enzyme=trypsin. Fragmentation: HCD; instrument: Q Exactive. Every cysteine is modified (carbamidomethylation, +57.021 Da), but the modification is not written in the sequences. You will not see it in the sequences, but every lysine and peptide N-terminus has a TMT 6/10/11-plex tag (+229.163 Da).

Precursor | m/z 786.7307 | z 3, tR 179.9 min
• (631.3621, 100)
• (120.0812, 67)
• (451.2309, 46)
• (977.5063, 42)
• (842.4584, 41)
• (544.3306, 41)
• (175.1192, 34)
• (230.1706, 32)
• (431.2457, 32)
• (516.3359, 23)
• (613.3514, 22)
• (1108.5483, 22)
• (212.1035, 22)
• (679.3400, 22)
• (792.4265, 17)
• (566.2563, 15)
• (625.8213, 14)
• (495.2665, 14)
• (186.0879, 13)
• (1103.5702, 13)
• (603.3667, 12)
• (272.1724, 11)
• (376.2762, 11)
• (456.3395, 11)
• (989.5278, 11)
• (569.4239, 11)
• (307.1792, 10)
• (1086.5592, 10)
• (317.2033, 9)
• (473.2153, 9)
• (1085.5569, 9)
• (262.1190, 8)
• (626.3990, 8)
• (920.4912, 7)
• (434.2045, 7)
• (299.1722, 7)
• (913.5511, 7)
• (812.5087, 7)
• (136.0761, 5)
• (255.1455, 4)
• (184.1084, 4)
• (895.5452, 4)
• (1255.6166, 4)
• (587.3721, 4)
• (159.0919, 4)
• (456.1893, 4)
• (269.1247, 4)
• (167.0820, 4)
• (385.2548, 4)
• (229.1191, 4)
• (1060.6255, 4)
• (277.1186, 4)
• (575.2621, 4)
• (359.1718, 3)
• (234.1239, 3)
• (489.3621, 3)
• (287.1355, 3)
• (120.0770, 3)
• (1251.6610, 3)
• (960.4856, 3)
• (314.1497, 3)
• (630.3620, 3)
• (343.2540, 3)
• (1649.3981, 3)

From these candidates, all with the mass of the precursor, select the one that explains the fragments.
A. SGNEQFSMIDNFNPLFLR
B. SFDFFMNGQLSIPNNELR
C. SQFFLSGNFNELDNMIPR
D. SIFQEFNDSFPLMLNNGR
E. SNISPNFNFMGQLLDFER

E fits best. Matches among the b and y ions: 2 for A, 2 for B, 4 for C, 2 for D and 16 for E.

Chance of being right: 0.99
Peak assignments:
- 120.08: imm F
- 175.12: y1
- 184.11: internal PN-CO
- 186.09: internal GQ
- 212.10: internal PN
- 229.12: internal LD
- 230.17: whole tag
- 234.12: internal NF-CO
- 262.12: internal NF
- 277.12: internal FE
- 287.14: y2-NH3
- 299.17: internal GQL
- 317.20: b1
- 359.17: internal PNF
- 431.25: b2
- 434.20: y3-NH3
- 451.23: y3
- 473.22: internal PNFN
- 516.34: a3
- 544.33: b3
- 566.26: y4
- 603.37: a4
- 613.35: b4-H2O
- 631.36: b4
- 679.34: y5
- 792.43: y6
- 842.46: b6
- 920.49: y7
- 960.49: y8-NH3
- 977.51: y8
- 989.53: b7
- 1085.56: b8-H2O
- 1086.56: b8-H2O isotope
- 1103.57: b8
- 1108.55: y9
- 1255.62: y10